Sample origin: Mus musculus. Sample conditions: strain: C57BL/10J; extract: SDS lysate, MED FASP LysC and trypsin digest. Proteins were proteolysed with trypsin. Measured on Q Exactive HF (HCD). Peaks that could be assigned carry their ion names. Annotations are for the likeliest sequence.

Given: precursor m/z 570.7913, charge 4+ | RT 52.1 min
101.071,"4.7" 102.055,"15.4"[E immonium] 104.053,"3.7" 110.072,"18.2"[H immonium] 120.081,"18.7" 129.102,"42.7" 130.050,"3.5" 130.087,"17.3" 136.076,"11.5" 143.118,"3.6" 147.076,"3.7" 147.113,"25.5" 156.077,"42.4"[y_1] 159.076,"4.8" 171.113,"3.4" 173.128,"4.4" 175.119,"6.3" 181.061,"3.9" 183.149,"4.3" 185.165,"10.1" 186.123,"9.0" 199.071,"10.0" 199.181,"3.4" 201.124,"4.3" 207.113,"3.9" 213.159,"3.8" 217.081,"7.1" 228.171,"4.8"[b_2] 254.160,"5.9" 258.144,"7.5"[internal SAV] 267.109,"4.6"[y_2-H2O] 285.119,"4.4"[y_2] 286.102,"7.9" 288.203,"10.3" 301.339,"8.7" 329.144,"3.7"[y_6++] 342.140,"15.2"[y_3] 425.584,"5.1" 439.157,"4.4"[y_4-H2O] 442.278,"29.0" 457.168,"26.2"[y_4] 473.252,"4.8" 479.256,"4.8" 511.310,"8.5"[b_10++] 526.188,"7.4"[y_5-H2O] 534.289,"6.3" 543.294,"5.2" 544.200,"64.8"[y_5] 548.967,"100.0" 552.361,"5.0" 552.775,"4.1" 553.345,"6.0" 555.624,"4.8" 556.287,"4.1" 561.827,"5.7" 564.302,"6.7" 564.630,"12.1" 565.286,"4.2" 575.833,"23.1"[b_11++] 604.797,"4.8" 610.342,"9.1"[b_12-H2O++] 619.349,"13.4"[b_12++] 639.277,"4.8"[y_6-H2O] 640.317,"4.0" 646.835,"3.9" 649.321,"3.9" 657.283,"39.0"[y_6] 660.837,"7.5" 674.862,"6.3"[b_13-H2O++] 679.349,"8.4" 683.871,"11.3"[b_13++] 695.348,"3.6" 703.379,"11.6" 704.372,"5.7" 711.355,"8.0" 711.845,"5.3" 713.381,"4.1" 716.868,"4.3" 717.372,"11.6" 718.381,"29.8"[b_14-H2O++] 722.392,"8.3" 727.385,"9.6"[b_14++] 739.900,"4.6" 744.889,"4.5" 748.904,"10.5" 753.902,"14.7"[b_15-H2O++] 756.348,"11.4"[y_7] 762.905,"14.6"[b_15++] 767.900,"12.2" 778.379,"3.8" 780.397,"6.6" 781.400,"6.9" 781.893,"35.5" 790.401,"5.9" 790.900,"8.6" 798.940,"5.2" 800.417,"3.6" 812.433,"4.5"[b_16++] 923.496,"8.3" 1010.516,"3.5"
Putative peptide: KVPRLPATSAESESAVISDGEH
Estimated confidence: high
Modifications: none | Error: -1.4 ppm | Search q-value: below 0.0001 | Organism: Mus musculus | Measured neutral mass: 2279.136 Da | Order not shown by the fragments: K1-V2, P3-A10